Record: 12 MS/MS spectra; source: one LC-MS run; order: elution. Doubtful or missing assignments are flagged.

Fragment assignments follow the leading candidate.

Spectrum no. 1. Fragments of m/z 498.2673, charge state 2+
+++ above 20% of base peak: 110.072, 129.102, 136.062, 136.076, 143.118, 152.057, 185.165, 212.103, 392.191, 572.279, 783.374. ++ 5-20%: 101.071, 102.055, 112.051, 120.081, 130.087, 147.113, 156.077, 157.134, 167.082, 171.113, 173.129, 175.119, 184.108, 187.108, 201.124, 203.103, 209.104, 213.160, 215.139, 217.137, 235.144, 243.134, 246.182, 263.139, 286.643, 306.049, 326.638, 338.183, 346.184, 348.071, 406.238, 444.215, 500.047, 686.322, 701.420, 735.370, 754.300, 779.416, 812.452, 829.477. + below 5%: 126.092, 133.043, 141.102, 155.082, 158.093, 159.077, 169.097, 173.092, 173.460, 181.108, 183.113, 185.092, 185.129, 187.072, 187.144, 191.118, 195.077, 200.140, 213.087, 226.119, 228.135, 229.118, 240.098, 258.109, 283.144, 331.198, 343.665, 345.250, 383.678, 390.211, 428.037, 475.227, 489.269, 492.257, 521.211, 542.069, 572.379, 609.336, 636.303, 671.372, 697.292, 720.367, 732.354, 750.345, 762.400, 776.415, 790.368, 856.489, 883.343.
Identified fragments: 175.119 [y1 +R] | 346.184 [y3 +GN] | 475.227 [y4 +E] | 572.279 [y5 +P] | 286.643 [y5^2+] | 686.322 [y6 +N] | 343.665 [y6^2+] | 783.374 [y7 +P] | 392.191 [y7^2+] | 213.160 [b2 +VI] | 158.093 [y1-17] | 383.678 [y7-17^2+] | 185.165 [a2] | 102.055 [Imm-E]
Candidate sequences:
1) VIPNPEGNR: very likely
Calculated monoisotopic mass: 994.5196 Da
Matched intensity: 32%
Measured neutral mass: 994.520 Da

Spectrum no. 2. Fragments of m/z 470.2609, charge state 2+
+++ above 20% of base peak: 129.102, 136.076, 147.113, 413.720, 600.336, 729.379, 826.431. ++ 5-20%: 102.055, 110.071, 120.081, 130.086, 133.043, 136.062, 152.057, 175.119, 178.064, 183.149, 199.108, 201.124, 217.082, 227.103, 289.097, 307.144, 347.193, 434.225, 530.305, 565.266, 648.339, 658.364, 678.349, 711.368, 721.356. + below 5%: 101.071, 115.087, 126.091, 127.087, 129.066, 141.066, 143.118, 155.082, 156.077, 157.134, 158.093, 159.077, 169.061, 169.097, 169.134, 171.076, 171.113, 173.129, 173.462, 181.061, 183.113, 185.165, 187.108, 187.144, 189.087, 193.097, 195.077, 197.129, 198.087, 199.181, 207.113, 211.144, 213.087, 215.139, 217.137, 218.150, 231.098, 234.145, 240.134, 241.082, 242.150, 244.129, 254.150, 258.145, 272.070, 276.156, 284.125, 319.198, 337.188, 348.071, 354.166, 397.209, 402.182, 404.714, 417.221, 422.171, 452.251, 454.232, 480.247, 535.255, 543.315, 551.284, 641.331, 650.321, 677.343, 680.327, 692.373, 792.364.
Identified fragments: 147.113 [y1 +K] | 276.156 [y2 +E] | 347.193 [y3 +A] | 543.315 [y5 +PV] | 600.336 [y6 +G] | 729.379 [y7 +E] | 826.431 [y8 +P] | 413.720 [y8^2+] | 211.144 [b2 +IP] | 397.209 [b4 +EG] | 129.102 [y1-18] | 130.086 [y1-17] | 258.145 [y2-18] | 711.368 [y7-18] | 404.714 [y8-18^2+] | 183.149 [a2] | 254.150 [int. GPV] | 284.125 [int. PEG] | 480.247 [int. PEGPV] | 551.284 [int. PEGPVA] | 102.055 [Imm-E]
Candidate sequences:
1) IPEGPVAEK: very likely
Calculated monoisotopic mass: 938.5073 Da
Matched intensity: 45%
Measured neutral mass: 938.507 Da

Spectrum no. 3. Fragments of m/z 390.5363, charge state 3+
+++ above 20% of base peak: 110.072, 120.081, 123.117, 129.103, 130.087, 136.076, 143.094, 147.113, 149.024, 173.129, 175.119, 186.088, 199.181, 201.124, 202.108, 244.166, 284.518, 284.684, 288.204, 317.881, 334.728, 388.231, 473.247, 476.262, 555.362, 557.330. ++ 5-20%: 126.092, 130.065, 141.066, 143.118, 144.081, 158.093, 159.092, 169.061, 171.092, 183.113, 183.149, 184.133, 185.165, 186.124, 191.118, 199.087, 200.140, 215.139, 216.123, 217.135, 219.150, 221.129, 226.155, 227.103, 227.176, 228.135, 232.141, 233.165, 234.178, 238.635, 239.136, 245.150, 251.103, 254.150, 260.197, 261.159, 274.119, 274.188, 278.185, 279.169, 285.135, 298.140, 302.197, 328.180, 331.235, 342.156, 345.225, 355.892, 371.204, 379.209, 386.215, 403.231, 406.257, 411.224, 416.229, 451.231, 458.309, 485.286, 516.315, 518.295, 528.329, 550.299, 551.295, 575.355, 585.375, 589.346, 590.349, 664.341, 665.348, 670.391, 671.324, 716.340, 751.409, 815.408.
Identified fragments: no ion series assigned
Candidate sequences: unassigned
Measured neutral mass: 1168.587 Da

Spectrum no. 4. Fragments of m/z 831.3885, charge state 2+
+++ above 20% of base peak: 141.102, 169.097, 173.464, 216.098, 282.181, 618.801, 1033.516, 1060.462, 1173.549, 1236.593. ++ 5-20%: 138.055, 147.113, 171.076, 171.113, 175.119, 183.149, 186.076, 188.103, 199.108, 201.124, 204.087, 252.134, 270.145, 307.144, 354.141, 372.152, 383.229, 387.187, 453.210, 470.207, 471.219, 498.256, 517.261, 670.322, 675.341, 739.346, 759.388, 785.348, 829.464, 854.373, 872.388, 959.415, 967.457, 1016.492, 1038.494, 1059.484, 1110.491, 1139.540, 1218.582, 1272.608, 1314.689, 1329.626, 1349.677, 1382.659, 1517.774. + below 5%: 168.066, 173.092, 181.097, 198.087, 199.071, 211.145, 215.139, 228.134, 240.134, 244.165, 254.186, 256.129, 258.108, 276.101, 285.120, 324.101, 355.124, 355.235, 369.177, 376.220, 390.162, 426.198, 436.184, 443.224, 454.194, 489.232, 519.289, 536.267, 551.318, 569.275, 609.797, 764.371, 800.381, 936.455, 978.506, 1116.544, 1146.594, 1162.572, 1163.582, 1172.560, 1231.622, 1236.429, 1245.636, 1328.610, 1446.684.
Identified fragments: no ion series assigned
Candidate sequences: unassigned
Measured neutral mass: 1660.762 Da

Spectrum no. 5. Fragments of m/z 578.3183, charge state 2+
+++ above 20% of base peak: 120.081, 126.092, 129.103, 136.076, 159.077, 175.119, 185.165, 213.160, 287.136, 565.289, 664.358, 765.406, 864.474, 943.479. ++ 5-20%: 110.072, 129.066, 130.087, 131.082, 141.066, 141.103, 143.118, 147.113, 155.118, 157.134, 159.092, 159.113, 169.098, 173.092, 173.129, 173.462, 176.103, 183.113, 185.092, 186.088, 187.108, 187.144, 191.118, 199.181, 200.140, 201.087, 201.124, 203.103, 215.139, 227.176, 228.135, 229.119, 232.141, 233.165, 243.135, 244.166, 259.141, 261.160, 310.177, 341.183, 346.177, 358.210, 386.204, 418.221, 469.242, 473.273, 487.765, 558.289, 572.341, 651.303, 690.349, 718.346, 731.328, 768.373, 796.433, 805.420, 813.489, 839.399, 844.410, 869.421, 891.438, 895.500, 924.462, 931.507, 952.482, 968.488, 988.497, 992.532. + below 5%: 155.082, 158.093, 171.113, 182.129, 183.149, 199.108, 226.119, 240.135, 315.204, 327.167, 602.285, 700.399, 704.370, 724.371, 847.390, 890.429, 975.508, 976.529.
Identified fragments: 147.113 [y1 +K] | 310.177 [y2 +Y] | 602.285 [y4 +YE] | 731.328 [y5 +E] | 844.410 [y6 +I] | 943.479 [y7 +V] | 213.160 [b2 +VL] | 129.103 [y1-18] | 130.087 [y1-17] | 185.165 [a2] | 136.076 [Imm-Y]
Candidate sequences:
1) VLVIEYEYK: very likely
Calculated monoisotopic mass: 1154.6223 Da
Matched intensity: 16%
Measured neutral mass: 1154.622 Da

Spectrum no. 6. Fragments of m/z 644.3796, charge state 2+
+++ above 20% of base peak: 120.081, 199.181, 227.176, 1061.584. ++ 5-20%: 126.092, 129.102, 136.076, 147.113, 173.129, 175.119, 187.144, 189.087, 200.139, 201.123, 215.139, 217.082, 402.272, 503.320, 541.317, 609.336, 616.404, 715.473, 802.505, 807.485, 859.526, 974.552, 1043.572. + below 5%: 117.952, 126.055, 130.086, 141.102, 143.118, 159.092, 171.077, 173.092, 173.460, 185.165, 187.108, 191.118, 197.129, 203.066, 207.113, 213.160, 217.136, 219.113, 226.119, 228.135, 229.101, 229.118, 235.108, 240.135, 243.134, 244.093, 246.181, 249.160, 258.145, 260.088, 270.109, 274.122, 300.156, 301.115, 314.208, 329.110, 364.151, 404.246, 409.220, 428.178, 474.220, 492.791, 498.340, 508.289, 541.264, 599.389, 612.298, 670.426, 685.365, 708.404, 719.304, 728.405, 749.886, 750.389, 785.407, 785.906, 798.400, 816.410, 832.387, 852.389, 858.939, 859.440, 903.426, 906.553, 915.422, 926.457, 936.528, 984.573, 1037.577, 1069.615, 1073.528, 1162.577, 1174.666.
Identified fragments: no ion series assigned
Candidate sequences: not identified
Measured neutral mass: 1286.745 Da

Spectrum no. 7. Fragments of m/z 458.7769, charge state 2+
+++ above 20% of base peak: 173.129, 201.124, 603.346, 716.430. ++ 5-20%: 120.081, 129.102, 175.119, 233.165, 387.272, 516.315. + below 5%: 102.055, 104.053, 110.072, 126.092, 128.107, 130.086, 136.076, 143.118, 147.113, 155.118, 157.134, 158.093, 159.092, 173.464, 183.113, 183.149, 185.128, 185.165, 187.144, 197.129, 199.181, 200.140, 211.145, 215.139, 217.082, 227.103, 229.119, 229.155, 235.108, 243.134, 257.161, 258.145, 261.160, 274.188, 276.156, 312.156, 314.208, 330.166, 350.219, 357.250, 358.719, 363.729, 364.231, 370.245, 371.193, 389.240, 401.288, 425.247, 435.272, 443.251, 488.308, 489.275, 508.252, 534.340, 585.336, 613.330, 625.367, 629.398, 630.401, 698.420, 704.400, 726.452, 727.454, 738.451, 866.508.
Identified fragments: no ion series assigned
Candidate sequences: unknown
Measured neutral mass: 915.539 Da

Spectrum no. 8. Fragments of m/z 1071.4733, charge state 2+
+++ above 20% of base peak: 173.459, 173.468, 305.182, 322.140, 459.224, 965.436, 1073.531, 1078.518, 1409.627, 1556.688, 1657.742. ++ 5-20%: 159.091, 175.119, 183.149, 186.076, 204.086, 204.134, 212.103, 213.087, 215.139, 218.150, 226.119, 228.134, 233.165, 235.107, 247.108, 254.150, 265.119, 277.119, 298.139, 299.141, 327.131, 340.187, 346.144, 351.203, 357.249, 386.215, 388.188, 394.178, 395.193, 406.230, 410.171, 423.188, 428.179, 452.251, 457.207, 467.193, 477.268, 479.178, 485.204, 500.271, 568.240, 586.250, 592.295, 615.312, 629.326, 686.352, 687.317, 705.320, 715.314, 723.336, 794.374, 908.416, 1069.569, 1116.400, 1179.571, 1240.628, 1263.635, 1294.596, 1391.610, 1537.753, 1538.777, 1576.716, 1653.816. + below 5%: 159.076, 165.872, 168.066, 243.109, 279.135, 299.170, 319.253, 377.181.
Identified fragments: no ion series assigned
Candidate sequences: unassigned
Measured neutral mass: 2140.932 Da

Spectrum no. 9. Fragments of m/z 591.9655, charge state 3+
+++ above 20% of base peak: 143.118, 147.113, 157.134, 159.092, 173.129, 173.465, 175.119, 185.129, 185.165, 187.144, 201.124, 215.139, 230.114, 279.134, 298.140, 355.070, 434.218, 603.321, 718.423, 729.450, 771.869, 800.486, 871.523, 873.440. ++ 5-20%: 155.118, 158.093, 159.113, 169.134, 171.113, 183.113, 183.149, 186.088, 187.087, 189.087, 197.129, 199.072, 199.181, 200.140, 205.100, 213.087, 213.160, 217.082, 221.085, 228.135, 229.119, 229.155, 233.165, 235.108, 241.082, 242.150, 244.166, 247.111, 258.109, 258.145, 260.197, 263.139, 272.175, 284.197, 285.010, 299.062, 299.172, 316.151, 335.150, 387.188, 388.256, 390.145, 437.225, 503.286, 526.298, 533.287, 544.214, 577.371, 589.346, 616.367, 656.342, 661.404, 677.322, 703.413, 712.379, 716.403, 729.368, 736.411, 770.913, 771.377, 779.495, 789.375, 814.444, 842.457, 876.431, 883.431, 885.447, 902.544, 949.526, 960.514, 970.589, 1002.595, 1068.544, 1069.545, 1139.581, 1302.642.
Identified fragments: 147.113 [y1 +K] | 526.298 [y4 +HLE] | 712.379 [y5 +W] | 1068.544 [y8 +DQI] | 1139.581 [y9 +A] | 1302.642 [y10 +Y] | 215.139 [b2 +TI] | 258.145 [y2-18] | 771.377 [y12-18^2+] | 771.869 [y12-17^2+] | 197.129 [b2-18] | 187.144 [a2] | 159.092 [Imm-W] | 1069.545 [y8 isotope]
Candidate sequences:
1) TIQEYADQIWHLEK: very likely
Calculated monoisotopic mass: 1772.8733 Da
Matched intensity: 18%
Measured neutral mass: 1772.875 Da

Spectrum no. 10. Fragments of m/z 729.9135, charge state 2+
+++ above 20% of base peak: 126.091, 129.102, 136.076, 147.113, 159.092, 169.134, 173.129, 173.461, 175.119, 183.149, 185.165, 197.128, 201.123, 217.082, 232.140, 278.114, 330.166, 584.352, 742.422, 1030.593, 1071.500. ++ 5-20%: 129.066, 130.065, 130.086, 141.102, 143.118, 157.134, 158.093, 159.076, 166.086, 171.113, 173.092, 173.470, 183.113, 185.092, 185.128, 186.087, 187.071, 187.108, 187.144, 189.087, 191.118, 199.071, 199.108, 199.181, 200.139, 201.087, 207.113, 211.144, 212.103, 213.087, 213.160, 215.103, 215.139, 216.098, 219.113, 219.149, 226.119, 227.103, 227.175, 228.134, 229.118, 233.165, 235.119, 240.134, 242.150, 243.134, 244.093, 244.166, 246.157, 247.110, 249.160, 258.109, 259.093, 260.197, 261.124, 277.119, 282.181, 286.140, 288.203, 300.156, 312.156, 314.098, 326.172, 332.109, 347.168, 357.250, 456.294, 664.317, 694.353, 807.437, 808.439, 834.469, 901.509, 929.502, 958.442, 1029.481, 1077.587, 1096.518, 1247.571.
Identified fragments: no ion series assigned
Candidate sequences: unknown
Measured neutral mass: 1457.812 Da

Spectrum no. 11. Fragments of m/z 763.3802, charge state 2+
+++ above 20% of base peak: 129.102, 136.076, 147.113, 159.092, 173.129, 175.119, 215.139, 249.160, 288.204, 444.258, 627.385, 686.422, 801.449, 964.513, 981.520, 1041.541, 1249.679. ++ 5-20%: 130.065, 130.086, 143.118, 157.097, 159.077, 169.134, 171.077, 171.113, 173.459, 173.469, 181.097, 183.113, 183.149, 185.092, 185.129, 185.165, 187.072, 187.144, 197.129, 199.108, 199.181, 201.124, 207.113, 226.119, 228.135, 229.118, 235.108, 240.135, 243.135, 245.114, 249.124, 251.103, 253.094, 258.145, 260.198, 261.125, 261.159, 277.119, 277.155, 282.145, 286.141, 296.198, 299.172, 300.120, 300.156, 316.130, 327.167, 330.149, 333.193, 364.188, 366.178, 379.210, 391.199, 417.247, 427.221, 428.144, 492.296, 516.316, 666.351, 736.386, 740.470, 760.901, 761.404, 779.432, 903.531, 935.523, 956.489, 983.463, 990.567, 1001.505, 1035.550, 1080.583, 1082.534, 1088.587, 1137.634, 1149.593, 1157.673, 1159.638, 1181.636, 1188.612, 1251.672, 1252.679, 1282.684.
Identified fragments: no ion series assigned
Candidate sequences: no confident match
Measured neutral mass: 1524.746 Da

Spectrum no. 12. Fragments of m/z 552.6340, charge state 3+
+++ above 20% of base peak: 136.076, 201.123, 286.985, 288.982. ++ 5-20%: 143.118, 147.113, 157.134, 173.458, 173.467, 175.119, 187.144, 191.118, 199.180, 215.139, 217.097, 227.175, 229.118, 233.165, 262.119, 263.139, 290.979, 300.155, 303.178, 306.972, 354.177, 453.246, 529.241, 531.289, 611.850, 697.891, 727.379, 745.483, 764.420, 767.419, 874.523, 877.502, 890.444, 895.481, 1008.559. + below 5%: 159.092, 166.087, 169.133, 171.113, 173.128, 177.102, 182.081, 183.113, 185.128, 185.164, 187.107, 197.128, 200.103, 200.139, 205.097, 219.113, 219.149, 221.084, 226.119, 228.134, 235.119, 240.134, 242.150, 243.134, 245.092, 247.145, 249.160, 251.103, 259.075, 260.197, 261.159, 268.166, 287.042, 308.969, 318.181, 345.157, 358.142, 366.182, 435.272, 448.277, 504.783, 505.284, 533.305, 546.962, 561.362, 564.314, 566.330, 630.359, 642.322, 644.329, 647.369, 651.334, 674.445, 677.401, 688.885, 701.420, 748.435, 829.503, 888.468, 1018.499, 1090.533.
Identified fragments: no ion series assigned
Candidate sequences: none found
Measured neutral mass: 1654.880 Da

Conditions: The peptides result from digestion with trypsin. Precursors were fragmented using HCD; instrument: Orbitrap Fusion.